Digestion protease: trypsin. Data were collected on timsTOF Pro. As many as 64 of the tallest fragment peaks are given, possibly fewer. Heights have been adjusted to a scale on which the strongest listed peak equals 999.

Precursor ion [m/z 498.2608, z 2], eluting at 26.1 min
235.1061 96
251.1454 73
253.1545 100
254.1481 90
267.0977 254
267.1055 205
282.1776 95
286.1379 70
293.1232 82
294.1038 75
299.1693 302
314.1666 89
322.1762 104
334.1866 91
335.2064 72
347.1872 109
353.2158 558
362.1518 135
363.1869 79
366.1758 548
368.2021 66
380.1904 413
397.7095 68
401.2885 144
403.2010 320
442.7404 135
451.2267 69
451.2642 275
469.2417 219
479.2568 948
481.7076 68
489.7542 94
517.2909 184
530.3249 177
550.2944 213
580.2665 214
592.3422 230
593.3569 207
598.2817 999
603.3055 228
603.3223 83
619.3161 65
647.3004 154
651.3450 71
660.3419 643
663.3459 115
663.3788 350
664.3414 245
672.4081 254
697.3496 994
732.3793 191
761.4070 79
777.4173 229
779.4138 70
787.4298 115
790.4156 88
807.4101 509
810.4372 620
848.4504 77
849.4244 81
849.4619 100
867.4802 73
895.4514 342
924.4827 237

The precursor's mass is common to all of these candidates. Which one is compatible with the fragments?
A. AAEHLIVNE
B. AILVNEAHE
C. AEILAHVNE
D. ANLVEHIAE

Best fit: D

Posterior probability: 99%
Marked peaks:
y4 469.2417
y5 +E 598.2817
y6 +V 697.3496
y7 +L 810.4372
y8 +N 924.4827
b3 +ANL 299.1693
b6 +VEH 664.3414
b7 +I 777.4173
b8 +A 848.4504
y3-H2O 314.1666
y4-H2O 451.2267
y5-H2O 580.2665
parent-NH3^2 489.7542
internal-VEH 366.1758
internal-EHI 380.1904
internal-LVEH 479.2568